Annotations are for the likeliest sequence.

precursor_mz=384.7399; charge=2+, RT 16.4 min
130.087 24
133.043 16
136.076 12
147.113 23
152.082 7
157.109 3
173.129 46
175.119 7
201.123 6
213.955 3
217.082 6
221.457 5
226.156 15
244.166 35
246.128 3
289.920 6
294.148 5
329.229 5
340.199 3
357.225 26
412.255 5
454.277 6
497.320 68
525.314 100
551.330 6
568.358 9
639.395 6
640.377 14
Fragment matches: y1 +K (147.113), y2 +P (244.166), y4 +PA (412.255), b3 +RSL (357.225), b4 +P (454.277), b5 +A (525.314), y1-NH3 (130.087), y2-H2O (226.156), b3-NH3 (340.199), a3 (329.229), a5 (497.320), internal SL-CO (173.129), internal SL (201.123)
Candidate: RSLPAPK
Est. probability: 0.98
Error: -0.2 ppm
Intensity explained: 77%
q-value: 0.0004

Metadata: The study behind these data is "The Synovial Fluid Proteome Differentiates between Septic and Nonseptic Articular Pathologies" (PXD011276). The biological source of the sample is Equus caballus. The sample: material: synovial fluid; health: healthy; collection: post mortem, abattoir; extract: ProteoMiner low-abundance protein enrichment, on-bead tryptic digest. Protease used: trypsin. Which instrument? Q Exactive.